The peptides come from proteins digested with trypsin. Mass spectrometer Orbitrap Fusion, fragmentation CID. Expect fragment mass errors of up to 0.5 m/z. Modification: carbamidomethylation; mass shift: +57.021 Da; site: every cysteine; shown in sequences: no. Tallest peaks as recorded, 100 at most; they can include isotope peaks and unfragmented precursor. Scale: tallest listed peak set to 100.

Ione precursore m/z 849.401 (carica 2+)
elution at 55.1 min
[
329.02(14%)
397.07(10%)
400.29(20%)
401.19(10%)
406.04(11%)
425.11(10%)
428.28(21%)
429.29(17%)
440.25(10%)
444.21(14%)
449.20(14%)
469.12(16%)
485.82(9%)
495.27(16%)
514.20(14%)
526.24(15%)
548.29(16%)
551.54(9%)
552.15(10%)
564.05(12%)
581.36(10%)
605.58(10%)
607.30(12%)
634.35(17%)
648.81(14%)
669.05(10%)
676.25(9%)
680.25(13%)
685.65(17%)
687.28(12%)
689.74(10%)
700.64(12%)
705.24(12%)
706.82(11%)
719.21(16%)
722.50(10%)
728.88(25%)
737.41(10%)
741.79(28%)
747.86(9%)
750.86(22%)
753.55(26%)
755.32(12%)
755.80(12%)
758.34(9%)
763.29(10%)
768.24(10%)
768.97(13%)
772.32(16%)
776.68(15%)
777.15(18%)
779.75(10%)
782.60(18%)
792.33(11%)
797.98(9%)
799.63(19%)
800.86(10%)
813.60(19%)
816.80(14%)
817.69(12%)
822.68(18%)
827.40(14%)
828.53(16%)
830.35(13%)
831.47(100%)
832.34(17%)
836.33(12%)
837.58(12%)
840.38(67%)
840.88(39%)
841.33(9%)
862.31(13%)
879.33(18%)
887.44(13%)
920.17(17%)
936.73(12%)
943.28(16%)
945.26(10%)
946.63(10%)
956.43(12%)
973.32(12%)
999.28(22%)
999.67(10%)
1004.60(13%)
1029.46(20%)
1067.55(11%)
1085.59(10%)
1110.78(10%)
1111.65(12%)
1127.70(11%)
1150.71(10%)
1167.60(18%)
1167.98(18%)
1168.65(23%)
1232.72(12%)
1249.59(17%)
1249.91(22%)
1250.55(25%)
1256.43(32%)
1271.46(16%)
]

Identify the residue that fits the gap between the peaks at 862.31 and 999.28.
Observed 136.97, residue mass 137.06, matched to histidine (H).

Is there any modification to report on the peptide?
No, none to report.

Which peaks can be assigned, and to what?
| m/z | ion |
|---|---|
| 449.20 | y4+ |
| 548.29 | y5+ |
| 676.25 | y6+ |
| 862.31 | y7+ |
| 999.28 | y8+ |
| 1256.43 | y10+ |
| 836.33 | b8+ |
| 1249.59 | b11+ |
| 840.38 | p-H2O++ |

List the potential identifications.
TPSGVEQHWQVMNGK - confident

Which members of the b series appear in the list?
b8 and b11.

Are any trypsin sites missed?
No site was missed.

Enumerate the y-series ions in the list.
y4, y5, y6, y7, y8 and y10.